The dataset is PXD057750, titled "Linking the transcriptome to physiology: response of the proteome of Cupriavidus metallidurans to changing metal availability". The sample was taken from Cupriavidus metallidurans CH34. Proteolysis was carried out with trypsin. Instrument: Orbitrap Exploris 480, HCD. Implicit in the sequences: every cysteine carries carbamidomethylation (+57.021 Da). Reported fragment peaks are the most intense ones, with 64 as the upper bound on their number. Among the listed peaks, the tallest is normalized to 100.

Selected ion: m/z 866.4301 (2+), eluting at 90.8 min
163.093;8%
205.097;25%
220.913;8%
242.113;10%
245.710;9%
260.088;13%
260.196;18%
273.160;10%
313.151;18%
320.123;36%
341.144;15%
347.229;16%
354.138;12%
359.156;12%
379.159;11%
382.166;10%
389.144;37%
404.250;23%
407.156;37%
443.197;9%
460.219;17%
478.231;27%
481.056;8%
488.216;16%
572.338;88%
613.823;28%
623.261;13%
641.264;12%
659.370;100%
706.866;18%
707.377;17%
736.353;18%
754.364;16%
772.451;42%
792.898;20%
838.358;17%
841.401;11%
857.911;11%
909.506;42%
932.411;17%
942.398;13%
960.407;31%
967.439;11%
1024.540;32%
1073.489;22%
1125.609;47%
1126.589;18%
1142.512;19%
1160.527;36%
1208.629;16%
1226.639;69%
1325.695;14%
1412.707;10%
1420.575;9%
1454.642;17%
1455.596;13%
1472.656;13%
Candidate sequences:
#1 FGDSVTTDHISPAGSIK (prob. 99%)
Modifications: none
Formula: C75H118N20O27
Calculated monoisotopic mass: 1730.8475 Da
Intensity explained: 73%
Bonds covered: 13 of 16
Protein match: Aconitate hydratase (acnA2, Q1LKF7)
Organism: Cupriavidus metallidurans
Observed mass: 1730.846 Da
Peptide ends: one end was not made by the enzyme
Fragment matches: b2 205.097 | internal GDS 260.088 | y2 260.196 | internal SPAG 313.151 | b3 320.123 | y3 347.229 | internal TDH 354.138 | internal GDSV 359.156 | a4 379.159 | b4-H2O 389.144 | y4 404.250 | b4 407.156 | b5-H2O 488.216 | y6 572.338 | y12²⁺ 613.823 | y7 659.370 | y14²⁺ 706.866 | y8 772.451 | y16²⁺ 792.898 | precursor-NH3²⁺ 857.911 | y9 909.506 | a9 932.411 | b9-H2O 942.398 | b9 960.407 | y10 1024.540 | b10 1073.489 | b11-H2O 1142.512 | b11 1160.527 | y12-H2O 1208.629 | y12 1226.639 | y13 1325.695 | b15-H2O 1454.642 | b15 1472.656